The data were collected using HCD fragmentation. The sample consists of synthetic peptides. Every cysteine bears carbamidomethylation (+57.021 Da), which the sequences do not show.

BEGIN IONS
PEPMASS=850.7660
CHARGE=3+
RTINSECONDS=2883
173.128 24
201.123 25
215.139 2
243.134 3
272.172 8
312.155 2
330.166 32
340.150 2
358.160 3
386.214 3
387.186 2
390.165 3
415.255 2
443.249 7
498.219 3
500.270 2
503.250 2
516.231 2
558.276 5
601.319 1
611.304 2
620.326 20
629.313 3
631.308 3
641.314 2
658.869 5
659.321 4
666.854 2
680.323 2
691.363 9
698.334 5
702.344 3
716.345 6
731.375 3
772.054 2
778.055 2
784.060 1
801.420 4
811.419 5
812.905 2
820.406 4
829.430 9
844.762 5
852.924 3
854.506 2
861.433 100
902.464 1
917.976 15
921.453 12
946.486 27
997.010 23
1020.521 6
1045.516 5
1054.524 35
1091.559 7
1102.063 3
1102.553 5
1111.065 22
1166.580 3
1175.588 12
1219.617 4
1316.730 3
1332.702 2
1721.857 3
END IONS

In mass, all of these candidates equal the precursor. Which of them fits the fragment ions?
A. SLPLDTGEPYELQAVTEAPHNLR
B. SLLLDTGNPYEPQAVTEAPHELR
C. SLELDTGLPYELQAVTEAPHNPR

Choice C, SLELDTGLPYELQAVTEAPHNPR.

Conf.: almost certain, 99%
Fragment assignments:
861.433  y15 2+
1054.524  y19 2+
330.166  b3
946.486  y17 2+
201.123  b2
173.128  a2
997.010  y18 2+
1111.065  y20 2+
620.326  y5
917.976  y16 2+
921.453  y8
1175.588  y21 2+
829.430  b8
691.363  y6
272.172  y2
1091.559  y10
443.249  b4
1020.521  y9
716.345  b7
1045.516  y19-H2O 2+
558.276  b5
698.334  b7-H2O
1102.553  y20-NH3 2+
811.419  b8-H2O
844.762  prec-H2O 3+
1219.617  y11
820.406  y7
659.321  b6
358.160  internal ELD
243.134  internal LE
631.308  internal PYELQ
1166.580  y21-H2O 2+
1721.857  y15
1102.063  y20-H2O 2+
852.924  y15-NH3 2+
386.214  y3
702.344  internal PYELQA
731.375  y13 2+
390.165  internal PYE
340.150  internal ELD-H2O
1332.702  y12
641.314  b6-H2O
666.854  y12 2+
812.905  y14 2+
215.139  internal LE-CO
312.155  b3-H2O
415.255  a4
387.186  internal LDTG
503.250  internal LPYE
784.060  y21 3+